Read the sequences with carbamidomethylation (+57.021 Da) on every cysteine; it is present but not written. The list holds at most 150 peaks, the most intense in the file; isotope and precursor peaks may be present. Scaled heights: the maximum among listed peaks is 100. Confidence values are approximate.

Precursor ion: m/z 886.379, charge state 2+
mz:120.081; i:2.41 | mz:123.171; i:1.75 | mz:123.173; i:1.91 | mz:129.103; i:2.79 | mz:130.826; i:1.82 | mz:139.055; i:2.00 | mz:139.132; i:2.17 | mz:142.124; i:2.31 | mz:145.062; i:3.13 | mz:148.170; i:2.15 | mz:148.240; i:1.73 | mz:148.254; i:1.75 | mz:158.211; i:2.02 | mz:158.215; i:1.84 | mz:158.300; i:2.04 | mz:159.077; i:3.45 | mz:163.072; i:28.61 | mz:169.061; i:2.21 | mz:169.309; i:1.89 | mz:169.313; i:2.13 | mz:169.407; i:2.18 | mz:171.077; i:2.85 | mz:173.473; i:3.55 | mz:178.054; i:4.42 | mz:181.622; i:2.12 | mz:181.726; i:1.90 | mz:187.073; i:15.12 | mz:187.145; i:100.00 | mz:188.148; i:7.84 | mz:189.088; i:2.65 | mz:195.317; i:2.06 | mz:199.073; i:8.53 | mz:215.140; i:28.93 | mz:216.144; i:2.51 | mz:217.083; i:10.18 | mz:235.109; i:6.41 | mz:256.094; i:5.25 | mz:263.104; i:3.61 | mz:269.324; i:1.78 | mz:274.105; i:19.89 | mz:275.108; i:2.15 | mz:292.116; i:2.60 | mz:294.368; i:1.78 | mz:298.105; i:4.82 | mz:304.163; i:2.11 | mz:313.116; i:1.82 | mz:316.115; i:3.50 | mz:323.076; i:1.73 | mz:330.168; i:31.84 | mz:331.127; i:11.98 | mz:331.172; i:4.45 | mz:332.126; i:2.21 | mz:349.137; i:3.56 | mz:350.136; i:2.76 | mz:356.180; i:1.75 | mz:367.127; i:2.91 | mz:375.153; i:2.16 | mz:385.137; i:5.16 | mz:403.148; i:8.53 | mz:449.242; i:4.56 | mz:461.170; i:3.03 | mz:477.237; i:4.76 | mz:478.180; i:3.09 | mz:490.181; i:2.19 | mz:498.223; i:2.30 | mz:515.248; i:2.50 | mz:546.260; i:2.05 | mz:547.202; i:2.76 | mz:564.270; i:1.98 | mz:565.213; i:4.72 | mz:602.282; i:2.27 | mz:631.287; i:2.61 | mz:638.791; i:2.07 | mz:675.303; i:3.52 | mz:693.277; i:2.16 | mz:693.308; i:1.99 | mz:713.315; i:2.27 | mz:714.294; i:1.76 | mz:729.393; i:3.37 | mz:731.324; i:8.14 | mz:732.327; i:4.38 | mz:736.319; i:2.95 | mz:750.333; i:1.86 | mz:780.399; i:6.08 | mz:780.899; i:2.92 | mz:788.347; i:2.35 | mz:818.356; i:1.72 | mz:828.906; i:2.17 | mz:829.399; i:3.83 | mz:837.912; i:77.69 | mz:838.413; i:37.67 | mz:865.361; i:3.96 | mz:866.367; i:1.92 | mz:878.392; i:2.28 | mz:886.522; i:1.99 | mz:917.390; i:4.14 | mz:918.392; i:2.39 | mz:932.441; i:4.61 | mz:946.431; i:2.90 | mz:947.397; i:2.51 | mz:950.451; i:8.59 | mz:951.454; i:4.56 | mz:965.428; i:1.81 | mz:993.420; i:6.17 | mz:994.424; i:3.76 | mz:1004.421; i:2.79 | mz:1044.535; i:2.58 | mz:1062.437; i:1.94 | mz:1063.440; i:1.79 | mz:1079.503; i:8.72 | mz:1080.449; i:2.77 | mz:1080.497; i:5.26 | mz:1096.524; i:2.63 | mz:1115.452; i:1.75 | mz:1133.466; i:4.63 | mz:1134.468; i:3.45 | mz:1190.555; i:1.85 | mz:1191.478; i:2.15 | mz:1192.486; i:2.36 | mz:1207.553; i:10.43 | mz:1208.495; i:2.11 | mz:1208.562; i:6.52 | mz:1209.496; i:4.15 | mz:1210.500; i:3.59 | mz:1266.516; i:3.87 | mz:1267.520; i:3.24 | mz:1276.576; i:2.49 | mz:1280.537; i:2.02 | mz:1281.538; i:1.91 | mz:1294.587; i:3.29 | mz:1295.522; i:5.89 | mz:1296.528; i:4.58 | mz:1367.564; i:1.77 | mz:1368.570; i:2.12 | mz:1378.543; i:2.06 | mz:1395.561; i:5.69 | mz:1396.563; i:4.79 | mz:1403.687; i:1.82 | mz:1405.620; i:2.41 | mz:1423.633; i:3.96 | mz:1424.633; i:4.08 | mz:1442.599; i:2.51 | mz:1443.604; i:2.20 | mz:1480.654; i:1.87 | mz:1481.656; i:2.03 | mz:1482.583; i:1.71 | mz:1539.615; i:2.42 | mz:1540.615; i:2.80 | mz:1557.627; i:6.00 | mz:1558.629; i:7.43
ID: TIDFSEKEEQSEGESG
Probability correct: 99%
PTMs: none; Formula: C72H110N18O34; Calculated monoisotopic mass: 1770.7432 Da; Intensity explained: 58%; Bond coverage: 12 of 15; Protein: 4Fe-4S ferredoxin (KsCSTR_40350, Q1Q7P0); Location: 9-24; Organism: Kuenenia stuttgartiensis; Termini: one end was not made by the enzyme
Fragment matches: 187.145 -> a2 | 330.168 -> b3 | 215.140 -> b2 | 163.072 -> y2 | 274.105 -> y3-18 | 187.073 -> internal EG | 331.127 -> y4-18 | 1207.553 -> b10 | 217.083 -> internal SE | 1079.503 -> b9 | 950.451 -> b8 | 403.148 -> internal SEGE | 199.073 -> internal SE-18 | 188.148 -> a2 M+1 | 1558.629 -> y14 M+1 | 1208.562 -> b10 M+1 | 235.109 -> internal FS | 1557.627 -> y14 | 1295.522 -> y12 | 1080.497 -> b9 M+1 | 298.105 -> internal EGE-18 | 477.237 -> b4 | 565.213 -> y6 | 932.441 -> b8-18 | 1296.528 -> y12 M+1 | 449.242 -> a4 | 951.454 -> b8 M+1 | 331.172 -> b3 M+1 | 1424.633 -> b12 M+1 | 1423.633 -> b12 | 263.104 -> internal DF | 349.137 -> y4 | 675.303 -> b6-18 | 316.115 -> internal EGE | 159.077 -> internal EG-28 | 1294.587 -> b11 | 145.062 -> y2-18 | 478.180 -> y5 | 1540.615 -> y14-18 M+1 | 350.136 -> internal DFS | 547.202 -> y6-18 | 189.088 -> internal SE-28 | 292.116 -> y3 | 216.144 -> b2 M+1 | 1442.599 -> y13 | 515.248 -> internal KEEQ | 1276.576 -> b11-18 | 1539.615 -> y14-18 | 120.081 -> imm F | 1405.620 -> b12-18 | 1192.486 -> y11-17 M+1 | 332.126 -> internal DFS-18 | 169.061 -> internal EG-18 | 1443.604 -> y13 M+1 | 693.277 -> y7 | 275.108 -> y3-18 M+1 | 1191.478 -> y11-17 | 1208.495 -> y11 | 638.791 -> b11-18(2+) | 546.260 -> b5-18 | 1481.656 -> b13 M+1 | 693.308 -> b6 | 564.270 -> b5 | 1062.437 -> y10-17 | 1480.654 -> b13 | 1063.440 -> y10-17 M+1

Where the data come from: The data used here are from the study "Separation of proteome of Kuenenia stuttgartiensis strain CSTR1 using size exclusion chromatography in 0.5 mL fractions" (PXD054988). Species sampled: Candidatus Kuenenia stuttgartensis. Recorded for this sample: run type: fraction series; strain: CSTR1; material: cell extract; extract: size exclusion fraction F18 (0.5 mL); fraction: F18. The proteins were cleaved with trypsin. Fragmentation was carried out by HCD, with Orbitrap Fusion as the instrument.